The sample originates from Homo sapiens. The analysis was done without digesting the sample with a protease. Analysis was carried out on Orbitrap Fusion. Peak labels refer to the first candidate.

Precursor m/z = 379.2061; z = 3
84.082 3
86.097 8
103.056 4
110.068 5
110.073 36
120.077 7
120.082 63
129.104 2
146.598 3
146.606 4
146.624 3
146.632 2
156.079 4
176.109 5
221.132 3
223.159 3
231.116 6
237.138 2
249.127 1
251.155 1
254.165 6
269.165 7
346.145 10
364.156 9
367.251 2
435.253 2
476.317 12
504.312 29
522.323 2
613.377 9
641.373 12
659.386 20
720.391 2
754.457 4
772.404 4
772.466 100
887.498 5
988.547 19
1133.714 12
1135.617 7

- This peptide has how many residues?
  Residue count: 9.

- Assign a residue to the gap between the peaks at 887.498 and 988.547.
  The gap comes to 101.049. The residue that fits is threonine (T), residue mass 101.048.

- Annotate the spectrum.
  m/z 269.165: y2
m/z 772.466: y6
m/z 887.498: y7
m/z 988.547: y8
m/z 249.127: b2
m/z 364.156: b3
m/z 251.155: y2-H2O
m/z 231.116: b2-H2O
m/z 346.145: b3-H2O
m/z 221.132: a2
m/z 1135.617: precursor
m/z 254.165: internal-PR
m/z 367.251: internal-PRL
m/z 504.312: internal-PRLH
m/z 641.373: internal-PRLHH
m/z 86.097: imm L/I
m/z 110.073: imm H
m/z 120.082: imm F

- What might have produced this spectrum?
  FTDPRLHHI (near certain)

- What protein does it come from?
  E3 ubiquitin-protein ligase SMURF1 (SMURF1, Q9HCE7), residues 334 to 342.

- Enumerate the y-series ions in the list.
  y2, y6, y7 and y8.